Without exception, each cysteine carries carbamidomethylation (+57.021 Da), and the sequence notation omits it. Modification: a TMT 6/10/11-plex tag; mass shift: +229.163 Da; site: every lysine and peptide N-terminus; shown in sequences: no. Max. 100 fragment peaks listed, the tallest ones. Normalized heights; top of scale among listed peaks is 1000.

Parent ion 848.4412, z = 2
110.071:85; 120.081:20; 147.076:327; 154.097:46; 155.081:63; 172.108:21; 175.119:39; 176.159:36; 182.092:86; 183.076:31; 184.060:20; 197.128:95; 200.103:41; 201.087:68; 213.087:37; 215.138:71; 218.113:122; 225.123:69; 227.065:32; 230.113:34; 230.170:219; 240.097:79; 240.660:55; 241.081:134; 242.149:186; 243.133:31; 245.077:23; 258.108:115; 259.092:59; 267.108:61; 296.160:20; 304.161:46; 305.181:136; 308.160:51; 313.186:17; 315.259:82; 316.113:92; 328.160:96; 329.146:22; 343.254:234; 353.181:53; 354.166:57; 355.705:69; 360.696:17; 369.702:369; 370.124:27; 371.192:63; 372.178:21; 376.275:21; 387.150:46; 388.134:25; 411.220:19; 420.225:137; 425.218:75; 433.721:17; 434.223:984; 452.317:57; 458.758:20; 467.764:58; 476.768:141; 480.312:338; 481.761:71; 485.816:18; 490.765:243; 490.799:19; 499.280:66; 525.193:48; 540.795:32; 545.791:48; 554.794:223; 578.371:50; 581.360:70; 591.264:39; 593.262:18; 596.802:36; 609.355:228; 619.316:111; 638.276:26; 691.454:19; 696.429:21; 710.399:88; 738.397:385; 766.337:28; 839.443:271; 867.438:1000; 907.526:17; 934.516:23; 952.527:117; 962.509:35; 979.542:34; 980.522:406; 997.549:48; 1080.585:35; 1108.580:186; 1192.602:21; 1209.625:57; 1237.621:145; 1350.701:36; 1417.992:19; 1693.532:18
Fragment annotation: 147.08 y1 +Q, 218.11 y2 +A, 343.25 b1 +L, 480.31 b2 +H, 609.36 b3 +E, 738.40 b4 +E, 867.44 b5 +E, 980.52 b6 +I, 490.77 b6^2+, 1108.58 b7 +Q, 554.79 b7^2+, 1237.62 b8 +E, 619.32 b8^2+, 1350.70 b9 +L, 200.10 y2-18, 201.09 y2-17, 328.16 y3-18, 329.15 y3-17, 962.51 b6-18, 481.76 b6-18^2+, 545.79 b7-18^2+, 315.26 a1, 452.32 a2, 581.36 a3, 710.40 a4, 839.44 a5, 952.53 a6, 1080.59 a7, 1209.63 a8, 215.14 EI-28 internal, 225.12 EI-18 internal, 230.11 QE-28 internal, 240.10 QE-18 internal, 241.08 EE-18 internal, 242.15 IQ internal, 243.13 EI internal, 258.11 QE internal, 259.09 EE internal, 267.11 HE internal, 313.19 LQA internal, 353.18 EIQ-18 internal, 354.17 EEI-18 internal, 370.12 EEE-18 internal, 371.19 EIQ internal, 372.18 EEI internal, 388.13 EEE internal, 525.19 HEEE internal, 110.07 imm(H), 230.17 tag ion
First choice: LHEEEIQELQAQ (0.99)
Mods: only the fixed ones
Elemental formula: C70[13C]4H119N18[15N]O26
Calculated mass: 1694.8678 Da
Precursor mass error: +0.0 ppm
Bond coverage: 11 of 11
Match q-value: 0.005
Source protein: Vimentin (VIM, P08670)
Position in protein: 237-248
Taxon: Homo sapiens
Precursor neutral mass: 1694.868 Da
Cleavage: one end was not made by the enzyme
Order not fixed by the main ion series: none

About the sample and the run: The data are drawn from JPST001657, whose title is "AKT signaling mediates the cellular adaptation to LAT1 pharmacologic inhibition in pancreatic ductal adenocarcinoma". organism=Homo sapiens. Sample details: strain: MIA PaCa-2; material: cells. The protease here was trypsin. The instrument was Q Exactive.